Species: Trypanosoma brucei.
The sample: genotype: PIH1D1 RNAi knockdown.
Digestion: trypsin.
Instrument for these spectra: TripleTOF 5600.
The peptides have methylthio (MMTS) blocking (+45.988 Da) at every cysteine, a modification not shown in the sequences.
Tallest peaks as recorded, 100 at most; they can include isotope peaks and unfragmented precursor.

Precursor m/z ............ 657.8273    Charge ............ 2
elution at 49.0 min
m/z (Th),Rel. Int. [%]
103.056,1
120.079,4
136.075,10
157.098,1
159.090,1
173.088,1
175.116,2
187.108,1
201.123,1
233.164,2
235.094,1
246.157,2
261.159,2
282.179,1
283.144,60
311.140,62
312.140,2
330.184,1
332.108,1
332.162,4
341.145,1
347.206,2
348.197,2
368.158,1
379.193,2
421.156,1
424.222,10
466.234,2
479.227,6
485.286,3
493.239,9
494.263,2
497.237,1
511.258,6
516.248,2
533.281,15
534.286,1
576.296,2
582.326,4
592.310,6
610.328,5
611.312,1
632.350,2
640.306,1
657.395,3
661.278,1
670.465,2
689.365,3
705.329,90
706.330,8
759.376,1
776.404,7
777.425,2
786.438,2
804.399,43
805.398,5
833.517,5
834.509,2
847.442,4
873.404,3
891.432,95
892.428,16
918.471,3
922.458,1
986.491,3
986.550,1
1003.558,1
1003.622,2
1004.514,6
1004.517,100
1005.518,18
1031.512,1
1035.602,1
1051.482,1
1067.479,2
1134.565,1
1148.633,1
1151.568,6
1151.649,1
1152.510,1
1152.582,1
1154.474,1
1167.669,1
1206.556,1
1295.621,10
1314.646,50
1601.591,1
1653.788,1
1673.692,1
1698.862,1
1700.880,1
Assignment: YFLSVGDWTAR
Match confidence: firm, 99%
Not ruled out: nothing close
Cleavages seen: 9 of 10
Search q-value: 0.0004
Protein match: Dynein, putative (Tb11.01.5910, Q382A7)
Position in protein: 391-401
Protein's organism: Trypanosoma brucei
Measured neutral mass: 1313.640 Da
Fragment assignments:
120.079 → immonium F
136.075 → immonium Y
157.098 → int VG
159.090 → immonium W
173.088 → int TA
175.116 → y1
187.108 → int SV
201.123 → int LS
233.164 → int FL-28
246.157 → y2
261.159 → int FL
283.144 → a2
311.140 → b2
312.140 → b2+i
330.184 → y3-17
347.206 → y3
348.197 → int FLS
424.222 → b3
493.239 → b4-18
511.258 → b4
516.248 → y4-17
533.281 → y4
534.286 → y4+i
576.296 → y10^2
582.326 → a5
592.310 → b5-18
610.328 → b5
705.329 → y6
706.330 → y6+i
804.399 → y7
805.398 → y7+i
873.404 → y8-18
891.432 → y8
892.428 → y8+i
986.491 → y9-18
1004.517 → y9
1005.518 → y9+i
1051.482 → b9-18
1134.565 → y10-17
1151.568 → y10
1152.582 → y10+i
1314.646 → prec